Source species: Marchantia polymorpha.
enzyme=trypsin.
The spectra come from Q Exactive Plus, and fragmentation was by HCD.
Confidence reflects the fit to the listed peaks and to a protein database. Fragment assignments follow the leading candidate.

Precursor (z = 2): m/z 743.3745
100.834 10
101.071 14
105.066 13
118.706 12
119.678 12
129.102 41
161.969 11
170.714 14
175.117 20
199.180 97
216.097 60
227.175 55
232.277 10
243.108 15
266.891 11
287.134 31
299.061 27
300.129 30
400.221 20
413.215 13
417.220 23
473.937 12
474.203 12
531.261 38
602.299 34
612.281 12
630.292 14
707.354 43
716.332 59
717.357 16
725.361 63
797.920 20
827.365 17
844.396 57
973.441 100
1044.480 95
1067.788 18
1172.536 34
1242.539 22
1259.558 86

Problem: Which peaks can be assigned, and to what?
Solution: y1 175.117, y3 417.220, y4 531.261, y5 602.299, y6 716.332, y7 844.396, y8 973.441, y9 1044.480, y10 1172.536, y11 1259.558, y11++ 630.292, b2 227.175, y7-NH3 827.365, y11-NH3 1242.539, a2 199.180, internal SQ 216.097, internal QN 243.108, internal SQA 287.134, internal NAN 300.129, internal LSQA 400.221, immonium Q 101.071

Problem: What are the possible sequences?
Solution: ILSQAEQNANQNR
How sure: firm
Also possible: none in contention